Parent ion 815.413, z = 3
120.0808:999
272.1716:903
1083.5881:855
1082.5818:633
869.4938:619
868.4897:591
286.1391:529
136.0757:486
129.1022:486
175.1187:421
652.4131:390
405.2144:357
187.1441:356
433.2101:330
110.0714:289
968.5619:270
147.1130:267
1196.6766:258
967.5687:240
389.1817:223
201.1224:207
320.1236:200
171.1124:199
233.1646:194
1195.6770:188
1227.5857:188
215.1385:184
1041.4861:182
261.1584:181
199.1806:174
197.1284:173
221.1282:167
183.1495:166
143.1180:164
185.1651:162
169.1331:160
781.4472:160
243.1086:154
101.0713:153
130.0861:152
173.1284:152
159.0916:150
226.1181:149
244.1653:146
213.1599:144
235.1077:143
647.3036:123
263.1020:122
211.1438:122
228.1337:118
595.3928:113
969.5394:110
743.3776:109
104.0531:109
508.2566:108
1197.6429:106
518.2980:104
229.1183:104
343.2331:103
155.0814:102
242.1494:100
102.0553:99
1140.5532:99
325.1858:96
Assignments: 175.1187 y1, 1041.4861 y8, 1140.5532 y9, 1227.5857 y10, 171.1124 b2, 389.1817 b3, 143.1180 a2, 101.0713 immonium Q, 110.0714 immonium H, 120.0808 immonium F, 159.0916 immonium W
ID: IGW(diox)FLGGQLNVSVNC(cam)LDQHVR
Match confidence: about even
Measured neutral mass: 2443.217 Da

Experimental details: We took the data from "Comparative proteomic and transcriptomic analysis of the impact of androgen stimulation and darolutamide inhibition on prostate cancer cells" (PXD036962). Material from Homo sapiens was analysed. Sample details: strain: VCaP; material: prostate cancer cell line. For digestion, trypsin was used. The instrument was Q Exactive Plus, and the fragmentation method was HCD.